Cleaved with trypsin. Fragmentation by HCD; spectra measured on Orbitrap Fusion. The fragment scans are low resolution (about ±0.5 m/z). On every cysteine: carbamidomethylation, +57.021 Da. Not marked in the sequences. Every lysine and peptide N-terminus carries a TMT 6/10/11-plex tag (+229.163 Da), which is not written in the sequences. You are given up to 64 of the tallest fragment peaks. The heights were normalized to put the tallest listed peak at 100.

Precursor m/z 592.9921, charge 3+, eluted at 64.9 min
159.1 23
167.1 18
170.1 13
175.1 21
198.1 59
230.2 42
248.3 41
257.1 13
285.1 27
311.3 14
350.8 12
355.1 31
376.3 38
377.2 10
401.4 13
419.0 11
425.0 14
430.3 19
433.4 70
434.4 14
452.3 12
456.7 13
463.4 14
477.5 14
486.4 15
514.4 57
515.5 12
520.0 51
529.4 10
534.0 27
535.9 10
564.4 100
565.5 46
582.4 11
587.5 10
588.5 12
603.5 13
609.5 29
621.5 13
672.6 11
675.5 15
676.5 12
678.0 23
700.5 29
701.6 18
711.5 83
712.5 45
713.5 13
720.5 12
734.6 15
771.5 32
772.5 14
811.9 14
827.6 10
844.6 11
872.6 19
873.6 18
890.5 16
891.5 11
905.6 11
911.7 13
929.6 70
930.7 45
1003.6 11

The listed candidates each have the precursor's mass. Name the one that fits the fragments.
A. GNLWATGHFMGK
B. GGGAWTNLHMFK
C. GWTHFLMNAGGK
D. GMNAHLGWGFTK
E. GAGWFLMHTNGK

A, sequence GNLWATGHFMGK. b and y ions matched to peaks: 15 for A, 5 for B, 8 for C, 6 for D and 7 for E.

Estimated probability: 99%
Peak assignments:
159.1	W immonium
376.3	y(1)
377.2	y(1) 13C
401.4	b(2)
425.0	y(5)^2
433.4	y(2)
434.4	y(2) 13C
486.4	a(3)
514.4	b(3)
515.5	b(3) 13C
534.0	b(8)^2
564.4	y(3)
565.5	y(3) 13C
700.5	b(4)
711.5	y(4)
712.5	y(4) 13C
771.5	b(5)
772.5	b(5) 13C
872.6	b(6)
905.6	y(6)
929.6	b(7)
930.7	b(7) 13C